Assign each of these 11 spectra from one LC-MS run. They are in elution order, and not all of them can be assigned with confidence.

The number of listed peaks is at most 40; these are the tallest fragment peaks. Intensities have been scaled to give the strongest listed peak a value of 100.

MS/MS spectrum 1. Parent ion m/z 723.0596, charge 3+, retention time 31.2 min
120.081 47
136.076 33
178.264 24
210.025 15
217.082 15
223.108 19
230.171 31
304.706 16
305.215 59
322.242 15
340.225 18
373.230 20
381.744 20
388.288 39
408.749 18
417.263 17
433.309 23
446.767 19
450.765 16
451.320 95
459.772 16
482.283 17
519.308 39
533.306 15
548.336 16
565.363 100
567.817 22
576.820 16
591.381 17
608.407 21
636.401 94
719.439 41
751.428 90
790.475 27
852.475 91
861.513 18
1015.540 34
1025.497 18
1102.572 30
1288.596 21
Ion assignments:
- 120.081: imm(F)
- 136.076: imm(Y)
- 217.082: int TD
- 305.215: intact tag
- 433.309: y1-H2O
- 450.765: b7-H2O++
- 451.320: y1
- 459.772: b7++
- 533.306: b8++
- 548.336: y2-NH3
- 565.363: y2
- 567.817: b9-H2O++
- 576.820: b9++
- 591.381: b3
- 636.401: y3
- 719.439: b4
- 751.428: y4
- 790.475: b5
- 852.475: y5
- 861.513: b6
- 1015.540: y6
- 1102.572: y7
Potential peptides:
1. K[TMTpro]TGQAAGFSYTDANK[TMTpro]	65%
2. [TMTpro]-KTGQAAGFSYTDANK[TMTpro]	35%
Localization is not certain.

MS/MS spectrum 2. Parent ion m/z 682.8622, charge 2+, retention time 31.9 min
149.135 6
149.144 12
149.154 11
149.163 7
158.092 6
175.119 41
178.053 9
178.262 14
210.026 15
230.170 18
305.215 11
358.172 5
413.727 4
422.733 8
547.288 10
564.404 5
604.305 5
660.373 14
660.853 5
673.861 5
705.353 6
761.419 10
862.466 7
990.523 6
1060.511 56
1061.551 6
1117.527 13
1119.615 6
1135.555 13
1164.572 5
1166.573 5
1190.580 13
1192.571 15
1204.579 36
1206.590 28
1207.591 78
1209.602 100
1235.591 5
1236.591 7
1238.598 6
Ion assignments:
- 158.092: y1-NH3
- 175.119: y1
- 305.215: intact tag
- 358.172: y3-NH3
- 547.288: b2
- 604.305: y5
- 660.373: b3
- 673.861: precursor-H2O++
- 705.353: y6
- 761.419: b4
- 862.466: b5
- 990.523: b6
Potential peptides:
1. [TMTpro]-E[Dehydrated]MLTTQAER	85%
Molecular formula: C51[13C]7H98N14[15N]2O19S; Residues whose order the peaks leave open: E1-M2, A7-E8

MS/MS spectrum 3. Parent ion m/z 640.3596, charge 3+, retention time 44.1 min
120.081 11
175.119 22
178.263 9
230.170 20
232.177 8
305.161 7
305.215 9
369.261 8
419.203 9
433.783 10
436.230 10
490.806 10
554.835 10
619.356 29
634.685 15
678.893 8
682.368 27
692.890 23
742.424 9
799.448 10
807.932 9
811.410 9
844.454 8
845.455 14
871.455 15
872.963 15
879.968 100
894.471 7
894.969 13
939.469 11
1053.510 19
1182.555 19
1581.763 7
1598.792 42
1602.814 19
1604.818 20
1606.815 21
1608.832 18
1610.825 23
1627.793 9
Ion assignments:
- 120.081: imm(F)
- 175.119: y1
- 305.161: y2-NH3
- 305.215: intact tag
- 369.261: b1++
- 419.203: y3-NH3
- 433.783: b2++
- 436.230: y3
- 490.806: b3++
- 554.835: b4++
- 619.356: b5++
- 634.685: precursor-NH3+++
- 682.368: y5
- 692.890: b6++
- 742.424: b7++
- 799.448: b8++
- 811.410: y6
- 939.469: y7
- 1053.510: y8
- 1182.555: y9
Potential peptides:
1. [TMTpro]-K[TMTpro]ENQEFVNFR	99%
Molecular formula: C74[13C]14H137N19[15N]4O24; Residues whose order the peaks leave open: none

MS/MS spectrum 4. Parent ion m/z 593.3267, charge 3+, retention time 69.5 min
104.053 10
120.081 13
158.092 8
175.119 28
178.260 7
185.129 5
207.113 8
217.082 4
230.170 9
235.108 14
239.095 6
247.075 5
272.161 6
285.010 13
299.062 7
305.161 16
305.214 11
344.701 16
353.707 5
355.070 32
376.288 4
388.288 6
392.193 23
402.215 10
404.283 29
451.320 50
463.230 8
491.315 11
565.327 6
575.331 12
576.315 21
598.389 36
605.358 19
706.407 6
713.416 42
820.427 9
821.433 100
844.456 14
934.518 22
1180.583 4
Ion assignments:
- 104.053: imm(M)
- 120.081: imm(F)
- 217.082: int TD
- 247.075: int MD
- 305.214: intact tag
- 376.288: a1
- 404.283: b1
- 451.320: y1
- 491.315: b2
- 598.389: y2
- 605.358: b3
- 706.407: b4
- 713.416: y3
- 821.433: b5
- 844.456: y4
- 934.518: b6
- 1180.583: b8
Potential peptides:
1. [TMTpro]-VSNTDLMDFK[TMTpro]	99%
Molecular formula: C66[13C]14H130N14[15N]4O24S; Residues whose order the peaks leave open: none

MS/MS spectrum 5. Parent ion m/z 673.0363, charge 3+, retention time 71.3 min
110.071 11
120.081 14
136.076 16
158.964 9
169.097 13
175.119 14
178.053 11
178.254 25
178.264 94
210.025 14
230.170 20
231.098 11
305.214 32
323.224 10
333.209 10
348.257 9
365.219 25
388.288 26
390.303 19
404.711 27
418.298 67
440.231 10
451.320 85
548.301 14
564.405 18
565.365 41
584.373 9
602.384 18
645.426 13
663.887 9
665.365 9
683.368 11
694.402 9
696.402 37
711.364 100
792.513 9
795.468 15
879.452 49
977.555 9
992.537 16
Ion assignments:
- 136.076: imm(Y)
- 305.214: intact tag
- 451.320: y1
- 548.301: b3
- 565.365: y2
- 683.368: a4
- 696.402: y3
- 711.364: b4
- 795.468: y4
- 879.452: b6
- 992.537: b7
Potential peptides:
1. [TMTpro]-EGGYPALTEVMNK[TMTpro]	99%
Molecular formula: C77[13C]14H147N17[15N]4O27S; Residues whose order the peaks leave open: E1-G3, P5-A6, T8-E9

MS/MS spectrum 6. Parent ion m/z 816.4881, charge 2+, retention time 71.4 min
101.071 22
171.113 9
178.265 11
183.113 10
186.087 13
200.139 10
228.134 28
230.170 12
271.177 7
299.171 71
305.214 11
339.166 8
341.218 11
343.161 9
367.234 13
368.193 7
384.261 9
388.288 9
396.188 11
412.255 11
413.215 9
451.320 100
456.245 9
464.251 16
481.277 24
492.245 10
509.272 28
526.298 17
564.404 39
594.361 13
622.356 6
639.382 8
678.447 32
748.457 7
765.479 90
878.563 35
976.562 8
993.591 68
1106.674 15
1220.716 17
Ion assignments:
- 101.071: imm(Q)
- 171.113: b2
- 186.087: int GQ
- 200.139: int LN-CO
- 228.134: int LN
- 271.177: a3
- 299.171: b3
- 305.214: intact tag
- 341.218: int LNI
- 343.161: int NID
- 384.261: a4
- 412.255: b4
- 413.215: int GQLN
- 451.320: y1
- 456.245: int LNID
- 509.272: b5-NH3
- 526.298: b5
- 564.404: y2
- 622.356: b6-NH3
- 639.382: b6
- 678.447: y3
- 748.457: y4-NH3
- 765.479: y4
- 878.563: y5
- 976.562: y6-NH3
- 993.591: y6
- 1106.674: y7
- 1220.716: y8
Potential peptides:
1. LGQLNIDISNIK[TMTpro]	99%
Molecular formula: C66[13C]7H127N17[15N]2O22; Residues whose order the peaks leave open: L1-G2

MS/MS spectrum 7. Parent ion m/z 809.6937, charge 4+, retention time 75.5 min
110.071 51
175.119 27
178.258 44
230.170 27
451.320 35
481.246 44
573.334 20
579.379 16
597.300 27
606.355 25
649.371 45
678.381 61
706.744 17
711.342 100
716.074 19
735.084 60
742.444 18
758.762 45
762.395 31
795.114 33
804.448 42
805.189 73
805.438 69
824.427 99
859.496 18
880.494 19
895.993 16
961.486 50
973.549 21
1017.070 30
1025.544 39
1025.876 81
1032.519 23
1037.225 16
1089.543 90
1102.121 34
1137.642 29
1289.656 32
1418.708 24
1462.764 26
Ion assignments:
- 110.071: imm(H)
- 175.119: y1
- 481.246: y8++
- 573.334: b10+++
- 597.300: y5
- 606.355: b11+++
- 649.371: b12+++
- 678.381: b13+++
- 711.342: y6
- 716.074: b14+++
- 735.084: b15+++
- 758.762: b16+++
- 804.448: b17+++
- 805.189: precursor-NH3++++
- 805.438: precursor-NH3++++ iso1
- 824.427: y7
- 859.496: b10++
- 961.486: y8
- 973.549: b12++
- 1017.070: b13++
- 1032.519: y9
- 1089.543: y10
- 1102.121: b15++
- 1137.642: b16++
- 1289.656: y12
- 1418.708: y13
Potential peptides:
1. [TMTpro]-NRPGNALEK[TMTpro]EVESIGAHLNAYSTR isolated at M+1	90%
Molecular formula: C127[13C]14H230N38[15N]4O44; Residues whose order the peaks leave open: N1-E10, A20-T23

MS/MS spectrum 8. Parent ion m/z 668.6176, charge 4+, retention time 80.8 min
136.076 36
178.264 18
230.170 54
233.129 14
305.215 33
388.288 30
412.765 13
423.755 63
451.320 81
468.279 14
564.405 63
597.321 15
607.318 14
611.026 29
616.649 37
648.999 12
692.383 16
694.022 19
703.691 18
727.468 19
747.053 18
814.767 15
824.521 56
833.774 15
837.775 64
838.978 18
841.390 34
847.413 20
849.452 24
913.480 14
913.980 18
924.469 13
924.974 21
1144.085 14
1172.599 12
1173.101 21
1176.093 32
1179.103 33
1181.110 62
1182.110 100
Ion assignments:
- 136.076: imm(Y)
- 305.215: intact tag
- 412.765: y4++
- 451.320: y1
- 468.279: b1
- 564.405: y2
- 597.321: b2
- 611.026: y9+++
- 692.383: y11+++
- 727.468: y3
- 824.521: y4
- 841.390: b4
- 924.469: b9++
- 924.974: b9++ iso1
Potential peptides:
1. [TMTpro]-YEEDK[TMTpro]FYLEPYLK[TMTpro] and a sodium ion in place of a proton (+21.982 Da), position not fixed by the fragments	90%

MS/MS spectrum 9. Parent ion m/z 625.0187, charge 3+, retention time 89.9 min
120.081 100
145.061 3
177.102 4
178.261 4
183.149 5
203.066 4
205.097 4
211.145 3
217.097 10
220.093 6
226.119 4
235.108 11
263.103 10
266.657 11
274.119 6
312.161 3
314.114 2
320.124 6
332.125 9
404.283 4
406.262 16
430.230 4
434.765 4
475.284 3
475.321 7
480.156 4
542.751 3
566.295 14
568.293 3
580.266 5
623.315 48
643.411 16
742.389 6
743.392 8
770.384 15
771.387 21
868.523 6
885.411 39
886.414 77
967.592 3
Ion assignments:
- 120.081: imm(F)
- 203.066: y2-NH3
- 220.093: y2
- 226.119: int PAG
- 404.283: b1
- 430.230: y4
- 475.321: b2
- 643.411: b4
- 868.523: b7
- 967.592: b8
Potential peptides:
1. [TMTpro]-VAPAPAGVFTDIPISN	90%
Molecular formula: C80[13C]7H138N18[15N]2O25; Residues whose order the peaks leave open: P3-A4, P5-G7, F9-I12, P13-I14, S15-N16

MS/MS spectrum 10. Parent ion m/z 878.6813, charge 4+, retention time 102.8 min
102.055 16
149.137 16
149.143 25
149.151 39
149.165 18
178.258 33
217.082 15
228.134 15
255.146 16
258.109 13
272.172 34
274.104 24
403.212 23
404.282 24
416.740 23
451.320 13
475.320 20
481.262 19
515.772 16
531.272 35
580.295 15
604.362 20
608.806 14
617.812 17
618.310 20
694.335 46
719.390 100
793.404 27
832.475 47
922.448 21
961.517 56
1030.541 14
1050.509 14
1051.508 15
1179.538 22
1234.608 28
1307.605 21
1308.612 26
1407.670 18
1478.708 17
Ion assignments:
- 102.055: imm(E)
- 217.082: int ES
- 228.134: int VQ
- 255.146: y2-NH3
- 258.109: int QQ[Deamidated]
- 272.172: y2
- 274.104: int SEG
- 403.212: y3
- 404.282: b1
- 475.320: b2
- 531.272: y5
- 604.362: b3
- 694.335: y6
- 719.390: b4
- 793.404: y7
- 832.475: b5
- 922.448: y8
- 961.517: b6
- 1030.541: b7-H2O
- 1050.509: y9
- 1051.508: y9 iso1
- 1179.538: y10
- 1234.608: b9
- 1307.605: y11
- 1308.612: y11 iso1
Potential peptides:
1. [TMTpro]-VAEDLESEGLMAEEVQAVQQ[Deamidated]QEVYGAMPR	80%
2. [TMTpro]-VAEDLESEGLMAEEVQAVQQQ[Deamidated]EVYGAMPR	5%
3. [TMTpro]-VAEDLESEGLMAEEVQAVQ[Deamidated]QQEVYGAMPR	5%
Localization is not certain.

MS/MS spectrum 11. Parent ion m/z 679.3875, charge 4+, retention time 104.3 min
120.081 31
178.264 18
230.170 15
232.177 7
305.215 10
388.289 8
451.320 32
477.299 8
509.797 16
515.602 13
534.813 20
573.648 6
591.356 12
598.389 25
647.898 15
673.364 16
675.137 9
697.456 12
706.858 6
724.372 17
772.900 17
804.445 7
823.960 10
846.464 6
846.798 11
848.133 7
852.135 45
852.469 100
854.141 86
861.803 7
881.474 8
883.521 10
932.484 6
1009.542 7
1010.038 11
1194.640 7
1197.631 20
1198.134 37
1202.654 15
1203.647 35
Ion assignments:
- 120.081: imm(F)
- 305.215: intact tag
- 451.320: y1
- 477.299: b3++
- 509.797: y6++
- 534.813: b4++
- 591.356: b5++
- 598.389: y2
- 647.898: b6++
- 697.456: y3
- 823.960: y11++
- 881.474: y12++
- 1009.542: b12++
- 1010.038: b12++ iso1
Potential peptides:
1. [TMTpro]-TK[TMTpro]DDIIIC[Carbamidomethyl]EIGEVFK[TMTpro] and a sodium ion in place of a proton (+21.982 Da), position not fixed by the fragments	90%

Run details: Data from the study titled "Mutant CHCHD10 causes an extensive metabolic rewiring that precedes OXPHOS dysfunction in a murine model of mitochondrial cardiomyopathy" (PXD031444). The sample comes from Mus musculus. Experimental condition: material: heart. Proteins were proteolysed with trypsin. Note that the data were acquired on Orbitrap Fusion Lumos with HCD fragmentation.